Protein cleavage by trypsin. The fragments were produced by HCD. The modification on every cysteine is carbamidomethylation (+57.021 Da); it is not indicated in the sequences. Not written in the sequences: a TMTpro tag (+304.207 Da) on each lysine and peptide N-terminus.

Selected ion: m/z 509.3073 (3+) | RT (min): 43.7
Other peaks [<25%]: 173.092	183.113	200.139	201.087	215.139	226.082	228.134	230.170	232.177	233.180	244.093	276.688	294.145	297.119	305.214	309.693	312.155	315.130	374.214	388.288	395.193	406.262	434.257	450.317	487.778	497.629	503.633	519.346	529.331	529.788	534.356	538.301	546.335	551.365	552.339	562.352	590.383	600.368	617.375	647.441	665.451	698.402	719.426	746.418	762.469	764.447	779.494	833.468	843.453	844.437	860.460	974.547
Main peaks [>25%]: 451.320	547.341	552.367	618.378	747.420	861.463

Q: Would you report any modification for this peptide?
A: No, none to report.

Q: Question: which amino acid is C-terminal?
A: The residue is lysine (K).

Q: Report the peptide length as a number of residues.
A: The peptide has 8 residues.

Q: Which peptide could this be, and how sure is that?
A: EIAENITK
Confidence in the match: 99%

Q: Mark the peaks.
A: internal AE-CO 173.092, internal NI-CO 200.139, internal AE 201.087, internal IT 215.139, internal EN-H2O 226.082, internal NI 228.134, internal EN 244.093, y2++ 276.688, internal AEN-H2O 297.119, tag ion 305.214, internal AEN 315.130, a1 406.262, b1 434.257, y1 451.320, p-NH3+++ 503.633, a2 519.346, b2-H2O 529.331, y2-H2O 534.356, b2 547.341, y2 552.367, a3 590.383, b3-H2O 600.368, b3 618.378, y3-H2O 647.441, y3 665.451, a4 719.426, b4 747.420, y4-NH3 762.469, y4 779.494, a5 833.468, b5-H2O 843.453, b5-NH3 844.437, b5 861.463, b6 974.547

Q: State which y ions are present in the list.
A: y1, y2, y3 and y4.